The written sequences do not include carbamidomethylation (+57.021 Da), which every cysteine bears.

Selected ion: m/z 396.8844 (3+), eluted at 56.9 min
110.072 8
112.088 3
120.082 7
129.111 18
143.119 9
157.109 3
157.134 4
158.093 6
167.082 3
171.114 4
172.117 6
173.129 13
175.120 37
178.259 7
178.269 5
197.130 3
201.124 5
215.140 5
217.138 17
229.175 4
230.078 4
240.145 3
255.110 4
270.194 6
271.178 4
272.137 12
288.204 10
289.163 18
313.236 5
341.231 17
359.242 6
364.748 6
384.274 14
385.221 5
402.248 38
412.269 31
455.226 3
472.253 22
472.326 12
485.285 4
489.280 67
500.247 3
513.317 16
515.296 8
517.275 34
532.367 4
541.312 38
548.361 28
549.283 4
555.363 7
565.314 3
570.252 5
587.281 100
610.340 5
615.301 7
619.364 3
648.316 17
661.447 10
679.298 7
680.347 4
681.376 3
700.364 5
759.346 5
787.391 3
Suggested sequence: RISDDISINR
Estimated confidence: 99%
Alternative assignments: none
PTMs: none; Explained intensity: 45%; Bonds covered: 7 of 9; Protein: Probable dioxygenase protein (RHE_CH00901, Q2KBS4); Observed mass: 1187.631 Da
Fragment annotation: [(112.088, "immonium R-NH3"), (157.109, "y1-H2O"), (158.093, "y1-NH3"), (173.129, "int(IS-CO)"), (175.120, "y1"), (201.124, "int(IS)"), (270.194, "b2"), (272.137, "y2-NH3"), (289.163, "y2"), (385.221, "y3-NH3"), (402.248, "y3"), (455.226, "b4-NH3"), (472.253, "b4"), (489.280, "y4"), (570.252, "b5-NH3"), (587.281, "b5"), (700.364, "b6"), (787.391, "b7")]

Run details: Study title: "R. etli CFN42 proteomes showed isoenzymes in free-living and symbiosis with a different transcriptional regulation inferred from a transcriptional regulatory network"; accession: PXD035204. Sample: Rhizobium etli CFN 42. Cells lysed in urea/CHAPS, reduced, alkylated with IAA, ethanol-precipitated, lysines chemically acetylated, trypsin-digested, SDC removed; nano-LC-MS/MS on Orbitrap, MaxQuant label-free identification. Sample conditions: strain: CFN42; material: bacteroids from root nodules; setting: symbiosis with Phaseolus vulgaris; time: 18 days post-inoculation. Cleaved with trypsin. Instrument = LTQ; fragmentation = HCD.